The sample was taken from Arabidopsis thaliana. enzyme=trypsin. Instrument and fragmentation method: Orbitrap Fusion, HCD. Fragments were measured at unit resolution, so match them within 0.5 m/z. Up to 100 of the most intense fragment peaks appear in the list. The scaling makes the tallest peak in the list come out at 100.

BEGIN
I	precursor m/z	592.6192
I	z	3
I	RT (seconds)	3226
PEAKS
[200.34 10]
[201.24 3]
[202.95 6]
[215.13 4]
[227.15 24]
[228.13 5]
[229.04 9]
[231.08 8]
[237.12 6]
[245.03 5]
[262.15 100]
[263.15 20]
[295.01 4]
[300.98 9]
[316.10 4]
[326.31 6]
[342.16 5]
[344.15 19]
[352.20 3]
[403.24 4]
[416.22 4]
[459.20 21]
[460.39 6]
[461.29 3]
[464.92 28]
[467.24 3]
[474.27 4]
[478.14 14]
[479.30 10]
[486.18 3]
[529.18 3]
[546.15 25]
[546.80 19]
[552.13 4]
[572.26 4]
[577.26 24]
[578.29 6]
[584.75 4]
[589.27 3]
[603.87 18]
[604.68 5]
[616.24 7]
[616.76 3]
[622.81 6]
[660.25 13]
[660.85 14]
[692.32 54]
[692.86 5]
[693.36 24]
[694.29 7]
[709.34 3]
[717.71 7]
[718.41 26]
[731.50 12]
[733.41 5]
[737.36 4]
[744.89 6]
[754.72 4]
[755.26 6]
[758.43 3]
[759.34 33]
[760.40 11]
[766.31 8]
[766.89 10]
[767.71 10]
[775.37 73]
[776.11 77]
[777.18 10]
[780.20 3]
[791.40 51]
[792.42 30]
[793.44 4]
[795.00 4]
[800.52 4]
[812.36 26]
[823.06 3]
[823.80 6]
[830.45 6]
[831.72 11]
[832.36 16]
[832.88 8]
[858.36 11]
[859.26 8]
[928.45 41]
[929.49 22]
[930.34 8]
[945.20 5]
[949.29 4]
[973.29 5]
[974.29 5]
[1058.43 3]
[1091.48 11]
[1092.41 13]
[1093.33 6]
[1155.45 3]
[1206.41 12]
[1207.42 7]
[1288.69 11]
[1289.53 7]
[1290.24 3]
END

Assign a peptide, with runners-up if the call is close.
LIDDLDYHVDVTDSR
Reliability: 99%

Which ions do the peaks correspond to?
227.15: b2 | 262.15: y2 | 342.16: b3 | 464.92: y8++ | 478.14: y4 | 546.15: y9++ | 577.26: y5 | 578.29: y5 isotope | 603.87: y10++ | 660.25: y11++ | 692.32: y6 | 775.37: y13++ | 791.40: y7 | 792.42: y7 isotope | 832.36: y14++ | 928.45: y8 | 929.49: y8 isotope | 1091.48: y9 | 1206.41: y10 | 1207.42: y10 isotope

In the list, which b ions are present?
b2 and b3.

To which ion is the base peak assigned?
m/z 262.15 corresponds to y2, i.e. the last 2 residues (SR), charge 1+.

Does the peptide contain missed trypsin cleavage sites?
No.